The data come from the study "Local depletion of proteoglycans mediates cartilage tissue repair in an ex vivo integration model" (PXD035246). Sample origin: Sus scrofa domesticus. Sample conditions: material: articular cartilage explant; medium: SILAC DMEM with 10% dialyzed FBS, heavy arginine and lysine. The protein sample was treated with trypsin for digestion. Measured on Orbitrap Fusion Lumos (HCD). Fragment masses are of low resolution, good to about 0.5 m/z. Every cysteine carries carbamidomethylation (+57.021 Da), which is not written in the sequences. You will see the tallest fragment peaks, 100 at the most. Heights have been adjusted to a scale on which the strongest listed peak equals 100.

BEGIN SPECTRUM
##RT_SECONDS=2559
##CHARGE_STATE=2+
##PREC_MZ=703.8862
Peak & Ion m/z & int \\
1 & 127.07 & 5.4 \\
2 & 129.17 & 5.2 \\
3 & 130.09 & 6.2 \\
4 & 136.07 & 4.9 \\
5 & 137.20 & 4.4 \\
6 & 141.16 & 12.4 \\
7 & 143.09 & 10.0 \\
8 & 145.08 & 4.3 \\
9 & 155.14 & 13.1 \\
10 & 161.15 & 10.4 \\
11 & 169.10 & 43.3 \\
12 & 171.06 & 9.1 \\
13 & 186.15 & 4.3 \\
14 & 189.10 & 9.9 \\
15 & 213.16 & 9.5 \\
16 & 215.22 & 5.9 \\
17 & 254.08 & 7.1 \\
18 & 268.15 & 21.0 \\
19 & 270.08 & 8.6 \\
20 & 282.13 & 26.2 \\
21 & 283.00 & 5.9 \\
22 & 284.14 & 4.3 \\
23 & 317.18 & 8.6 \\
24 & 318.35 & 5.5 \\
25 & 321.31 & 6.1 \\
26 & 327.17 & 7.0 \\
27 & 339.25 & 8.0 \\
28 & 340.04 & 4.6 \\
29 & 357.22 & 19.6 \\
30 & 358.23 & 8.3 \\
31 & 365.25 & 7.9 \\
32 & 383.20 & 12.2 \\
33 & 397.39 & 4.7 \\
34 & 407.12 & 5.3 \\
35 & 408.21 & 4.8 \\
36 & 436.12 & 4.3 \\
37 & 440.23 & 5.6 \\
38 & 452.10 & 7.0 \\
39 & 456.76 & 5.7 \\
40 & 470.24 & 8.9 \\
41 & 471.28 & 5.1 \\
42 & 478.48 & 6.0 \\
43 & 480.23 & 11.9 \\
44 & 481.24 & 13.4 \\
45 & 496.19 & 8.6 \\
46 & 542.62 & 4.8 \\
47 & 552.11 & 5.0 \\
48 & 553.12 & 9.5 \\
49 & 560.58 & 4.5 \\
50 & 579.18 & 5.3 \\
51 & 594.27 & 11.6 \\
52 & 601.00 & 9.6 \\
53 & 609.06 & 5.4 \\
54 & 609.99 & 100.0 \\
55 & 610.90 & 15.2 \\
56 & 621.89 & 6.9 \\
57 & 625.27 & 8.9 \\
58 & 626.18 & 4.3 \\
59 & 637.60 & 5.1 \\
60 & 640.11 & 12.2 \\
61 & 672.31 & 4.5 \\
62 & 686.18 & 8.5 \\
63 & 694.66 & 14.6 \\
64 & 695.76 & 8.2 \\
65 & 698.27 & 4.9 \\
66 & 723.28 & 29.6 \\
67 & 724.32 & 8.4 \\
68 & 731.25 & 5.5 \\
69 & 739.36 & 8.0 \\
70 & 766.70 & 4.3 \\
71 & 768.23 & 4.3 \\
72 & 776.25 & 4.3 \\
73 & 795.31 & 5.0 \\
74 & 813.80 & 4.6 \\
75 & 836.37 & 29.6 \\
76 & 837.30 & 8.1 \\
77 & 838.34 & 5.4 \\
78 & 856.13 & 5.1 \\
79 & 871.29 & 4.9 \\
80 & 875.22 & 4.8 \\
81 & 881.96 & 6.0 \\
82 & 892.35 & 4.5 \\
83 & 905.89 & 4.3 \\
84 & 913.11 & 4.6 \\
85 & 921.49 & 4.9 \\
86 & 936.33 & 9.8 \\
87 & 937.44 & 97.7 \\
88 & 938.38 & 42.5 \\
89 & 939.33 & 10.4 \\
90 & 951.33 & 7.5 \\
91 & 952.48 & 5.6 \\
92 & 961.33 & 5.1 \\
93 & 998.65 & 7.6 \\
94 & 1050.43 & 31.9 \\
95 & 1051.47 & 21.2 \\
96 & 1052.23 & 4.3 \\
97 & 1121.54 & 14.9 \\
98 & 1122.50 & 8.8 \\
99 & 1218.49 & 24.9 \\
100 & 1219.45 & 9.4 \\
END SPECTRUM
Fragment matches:
ion	m/z
y1+	155.14
a2+	161.15
b2-H2O+	171.06
b2+	189.10
y2+	268.15
b4-H2O+	339.25
b4+	357.22
y3-H2O+	365.25
y3+	383.20
b5-H2O+	452.10
b5+	470.24
y4+	480.23
y5+	594.27
y11++	609.99
precursor-H2O++	694.66
y6+	723.28
y6+ M+1	724.32
b8-H2O+	795.31
y7+	836.37
y7+ M+1	837.30
y8+	937.44
y8+ M+1	938.38
y9+	1050.43
y9+ M+1	1051.47
y10+ or b11-H2O+	1121.54
y11+	1218.49
y11+ M+1	1219.45
Best candidate: STPAITLENPDIK(+8.01)
Confidence: 99%
Runners-up: -
Monoisotopic mass: 1405.7544 Da; Error: +2.4 ppm; Matched intensity: 53%; Bond coverage: 10 of 12